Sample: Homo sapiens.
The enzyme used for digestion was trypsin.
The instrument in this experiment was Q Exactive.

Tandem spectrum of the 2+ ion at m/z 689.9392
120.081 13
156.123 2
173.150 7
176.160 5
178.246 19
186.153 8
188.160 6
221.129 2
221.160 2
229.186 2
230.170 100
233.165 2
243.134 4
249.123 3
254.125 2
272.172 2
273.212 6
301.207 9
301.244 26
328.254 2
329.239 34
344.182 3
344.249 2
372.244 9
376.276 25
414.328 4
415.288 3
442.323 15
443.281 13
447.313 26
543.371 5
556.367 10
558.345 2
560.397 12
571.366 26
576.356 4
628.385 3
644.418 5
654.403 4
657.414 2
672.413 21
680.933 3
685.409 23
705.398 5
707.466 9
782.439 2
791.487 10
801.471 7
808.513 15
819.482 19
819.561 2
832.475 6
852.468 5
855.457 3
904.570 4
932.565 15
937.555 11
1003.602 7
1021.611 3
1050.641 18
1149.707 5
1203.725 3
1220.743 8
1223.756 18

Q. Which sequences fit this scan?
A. [+229.1629]-VLETFLAK[+229.1629] (confidence 0.99)

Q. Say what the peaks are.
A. [(230.170, "whole tag"), (329.239, "b1"), (571.366, "b3"), (447.313, "y2"), (301.244, "a1"), (376.276, "y1"), (672.413, "b4"), (819.482, "b5"), (1050.641, "y7"), (808.513, "y5"), (442.323, "b2"), (932.565, "b6"), (120.081, "imm(F)"), (560.397, "y3"), (937.555, "y6"), (791.487, "y5-NH3"), (707.466, "y4"), (801.471, "b5-H2O"), (1003.602, "b7"), (543.371, "a3"), (644.418, "a4"), (654.403, "b4-H2O"), (243.134, "int LE"), (414.328, "a2"), (904.570, "a6"), (249.123, "int TF"), (344.182, "int LET"), (680.933, "p-H2O(2+)"), (221.129, "int TF-CO")]